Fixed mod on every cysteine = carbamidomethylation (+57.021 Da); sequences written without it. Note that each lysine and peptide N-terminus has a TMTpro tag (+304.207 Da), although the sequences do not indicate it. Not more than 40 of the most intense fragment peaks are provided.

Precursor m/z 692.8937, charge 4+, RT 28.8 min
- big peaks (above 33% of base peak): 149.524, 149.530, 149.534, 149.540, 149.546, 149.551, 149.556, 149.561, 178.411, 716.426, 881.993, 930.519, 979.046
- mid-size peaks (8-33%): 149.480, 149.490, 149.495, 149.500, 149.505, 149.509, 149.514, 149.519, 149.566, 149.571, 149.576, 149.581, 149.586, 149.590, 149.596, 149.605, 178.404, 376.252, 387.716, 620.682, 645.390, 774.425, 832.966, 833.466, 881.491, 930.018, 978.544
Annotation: 774.425 is y7, 387.716 is y7++, 832.966 is y16++, 881.491 is y17++, 930.018 is y18++, 978.544 is y19++, 376.252 is b1, 645.390 is b4, 716.426 is b5, 833.466 is y16++ isotope
Call: APTAAPPPPPPSRPSVAVPPPPPNR (confidence 90%)
Mods: only the fixed ones
Calculated mass: 2767.5458 Da
Error: -0.0 ppm
Matched intensity: 20%
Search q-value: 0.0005
Order not fixed by the main ion series: P2-A4, P10-V18, P19-R25

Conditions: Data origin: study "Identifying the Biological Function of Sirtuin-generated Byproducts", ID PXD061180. This one is from Homo sapiens. enzyme=trypsin. The mass spectrometer used was Orbitrap Fusion Lumos, with HCD as the fragmentation method.